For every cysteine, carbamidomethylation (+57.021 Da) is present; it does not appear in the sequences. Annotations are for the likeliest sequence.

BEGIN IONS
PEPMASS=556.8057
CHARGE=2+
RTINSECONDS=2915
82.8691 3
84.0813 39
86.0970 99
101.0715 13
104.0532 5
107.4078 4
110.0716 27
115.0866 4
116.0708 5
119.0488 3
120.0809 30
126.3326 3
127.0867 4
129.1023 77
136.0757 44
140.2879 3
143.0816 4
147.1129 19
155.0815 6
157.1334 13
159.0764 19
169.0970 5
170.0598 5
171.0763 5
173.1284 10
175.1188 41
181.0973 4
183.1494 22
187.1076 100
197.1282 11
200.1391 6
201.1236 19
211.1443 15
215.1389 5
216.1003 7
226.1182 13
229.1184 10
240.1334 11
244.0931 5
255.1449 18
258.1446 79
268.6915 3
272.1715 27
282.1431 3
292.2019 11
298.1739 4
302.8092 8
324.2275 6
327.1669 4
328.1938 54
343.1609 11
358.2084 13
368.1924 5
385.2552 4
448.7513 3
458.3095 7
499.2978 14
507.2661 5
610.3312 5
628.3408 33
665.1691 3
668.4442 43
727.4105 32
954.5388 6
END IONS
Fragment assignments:
- 175.1188: y1
- 272.1715: y2
- 385.2552: y3
- 499.2978: y4
- 628.3408: y5
- 727.4105: y6
- 954.5388: y9
- 159.0764: b2
- 216.1003: b3
- 255.1449: y2-NH3
- 610.3312: y5-H2O
- 368.1924: b5-H2O
- 343.1609: internal-VEN
- 86.0970: immonium L/I
Proposed sequence: TGGGLVENIPR
Match confidence: 99%
Elemental formula: C47H81N15O16
Monoisotopic mass: 1111.5986 Da
Error: -1.5 ppm
Backbone bonds with an ion: 8 of 10
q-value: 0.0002
Protein: Bifunctional purine biosynthetic protein ADE5,7 (ADE57, P07244)
Protein positions: 699-709
Species: Saccharomyces cerevisiae
Precursor neutral mass: 1111.597 Da
Residues the ladder does not order: T1-G2, G4-L5

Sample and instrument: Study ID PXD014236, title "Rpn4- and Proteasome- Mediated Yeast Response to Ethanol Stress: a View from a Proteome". The sample is from Saccharomyces cerevisiae. Conditions of this sample: medium: YPD. The protease used was trypsin. Measured on Q Exactive HF.